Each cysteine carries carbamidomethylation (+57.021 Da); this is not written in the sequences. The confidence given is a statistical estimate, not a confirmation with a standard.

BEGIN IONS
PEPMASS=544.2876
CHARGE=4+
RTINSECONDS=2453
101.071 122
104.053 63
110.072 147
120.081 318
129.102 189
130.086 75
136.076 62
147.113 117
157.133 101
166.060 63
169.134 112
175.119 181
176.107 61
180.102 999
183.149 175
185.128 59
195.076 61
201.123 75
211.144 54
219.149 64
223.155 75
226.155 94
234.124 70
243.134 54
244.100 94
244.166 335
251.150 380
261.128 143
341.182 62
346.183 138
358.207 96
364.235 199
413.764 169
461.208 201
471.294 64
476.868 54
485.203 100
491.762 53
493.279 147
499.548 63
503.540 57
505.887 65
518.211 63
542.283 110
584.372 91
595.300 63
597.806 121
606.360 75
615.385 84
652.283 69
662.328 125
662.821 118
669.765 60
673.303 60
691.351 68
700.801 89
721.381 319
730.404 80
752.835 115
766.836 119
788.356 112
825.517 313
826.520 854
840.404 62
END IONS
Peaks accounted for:
147.113: y1
244.166: y2
358.207: y3
471.294: y4
584.372: y5
491.762: y8²⁺
542.283: y9²⁺
251.150: b2
364.235: b3
493.279: b4
606.360: b5
721.381: b6
129.102: y1-H2O
130.086: y1-NH3
226.155: y2-H2O
341.182: y3-NH3
597.806: y10-H2O²⁺
662.328: y11-NH3²⁺
223.155: a2
101.071: Q immonium
110.072: H immonium
Best candidate: LHLELDLQETTCHIINPK [0.99]
Mass error: +0.5 ppm
Bond coverage: 12 of 17
Protein: Alpha-2-HS-glycoprotein 1 (ahsg1, A0A1S3KKE9)
Location: 81-98
Observed mass: 2173.121 Da

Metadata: The sample was obtained from Salmo salar. Conditions of this sample: material: blood serum. The sample was digested using trypsin. Spectra were recorded on Q Exactive using HCD fragmentation.